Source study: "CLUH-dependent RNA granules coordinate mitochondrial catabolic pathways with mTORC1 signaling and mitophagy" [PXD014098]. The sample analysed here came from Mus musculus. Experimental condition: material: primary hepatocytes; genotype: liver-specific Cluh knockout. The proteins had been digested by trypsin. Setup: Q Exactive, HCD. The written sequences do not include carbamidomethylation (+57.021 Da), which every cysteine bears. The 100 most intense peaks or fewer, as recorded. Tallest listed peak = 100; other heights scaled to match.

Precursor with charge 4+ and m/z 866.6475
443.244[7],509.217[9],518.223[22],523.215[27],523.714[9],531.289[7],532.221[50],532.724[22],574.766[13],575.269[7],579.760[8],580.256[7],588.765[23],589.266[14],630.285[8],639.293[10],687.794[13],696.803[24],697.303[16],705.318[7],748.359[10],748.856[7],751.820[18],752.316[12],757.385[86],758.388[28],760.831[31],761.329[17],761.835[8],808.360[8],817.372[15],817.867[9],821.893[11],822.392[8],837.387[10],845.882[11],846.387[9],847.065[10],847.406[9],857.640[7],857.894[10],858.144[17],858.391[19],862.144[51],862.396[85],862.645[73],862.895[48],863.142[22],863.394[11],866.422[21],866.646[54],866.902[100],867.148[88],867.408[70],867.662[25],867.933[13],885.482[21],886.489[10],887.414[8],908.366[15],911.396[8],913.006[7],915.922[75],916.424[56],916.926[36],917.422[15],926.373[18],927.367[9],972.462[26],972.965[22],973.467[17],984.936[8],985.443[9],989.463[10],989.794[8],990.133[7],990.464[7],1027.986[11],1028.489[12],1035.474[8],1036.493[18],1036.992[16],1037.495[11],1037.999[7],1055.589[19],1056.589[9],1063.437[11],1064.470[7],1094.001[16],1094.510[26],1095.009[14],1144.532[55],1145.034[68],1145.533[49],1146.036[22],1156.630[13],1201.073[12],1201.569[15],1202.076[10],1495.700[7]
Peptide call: none found
Neutral mass: 3462.561 Da